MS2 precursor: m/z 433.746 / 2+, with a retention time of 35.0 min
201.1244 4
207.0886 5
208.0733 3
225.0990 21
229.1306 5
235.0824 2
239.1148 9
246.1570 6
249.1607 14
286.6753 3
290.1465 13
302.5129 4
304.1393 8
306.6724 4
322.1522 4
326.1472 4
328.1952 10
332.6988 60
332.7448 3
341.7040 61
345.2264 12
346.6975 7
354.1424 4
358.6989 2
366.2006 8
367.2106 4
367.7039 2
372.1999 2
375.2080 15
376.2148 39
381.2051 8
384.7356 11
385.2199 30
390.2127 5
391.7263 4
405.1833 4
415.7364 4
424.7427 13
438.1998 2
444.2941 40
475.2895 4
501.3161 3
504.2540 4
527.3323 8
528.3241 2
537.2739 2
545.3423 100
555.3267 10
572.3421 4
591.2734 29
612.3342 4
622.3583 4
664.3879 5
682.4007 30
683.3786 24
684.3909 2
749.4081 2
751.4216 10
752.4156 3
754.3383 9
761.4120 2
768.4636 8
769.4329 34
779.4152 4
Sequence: PSHTVVAR [0.99]
Modified residues: none
Calculated mass: 865.4770 Da
Intensity explained: 68%
Backbone bonds with an ion: 6 of 7
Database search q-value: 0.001
From protein: Serotransferrin (TF, P02787)
Protein positions: 266-273
Precursor neutral mass: 865.477 Da
Specificity: one end was not made by the enzyme
Residues the ladder does not order: A7-R8
Fragment matches:
* 201.1244 = int(TV)
* 207.0886 = int(SH-18)
* 225.0990 = int(SH)
* 229.1306 = y2-17
* 239.1148 = int(HT)
* 246.1570 = y2
* 304.1393 = b3-18
* 322.1522 = b3
* 326.1472 = int(SHT)
* 328.1952 = y3-17
* 332.6988 = y6-18^2+
* 341.7040 = y6^2+
* 345.2264 = y3
* 376.2148 = y7-18^2+
* 385.2199 = y7^2+
* 424.7427 = p-18^2+
* 444.2941 = y4
* 504.2540 = b5-18
* 527.3323 = y5-18
* 545.3423 = y5
* 664.3879 = y6-18
* 682.4007 = y6
* 751.4216 = y7-18
* 769.4329 = y7

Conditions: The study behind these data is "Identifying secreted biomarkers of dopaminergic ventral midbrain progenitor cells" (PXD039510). Species of origin: Homo sapiens. Proteolysis was carried out with trypsin. Precursor fragmentation: HCD.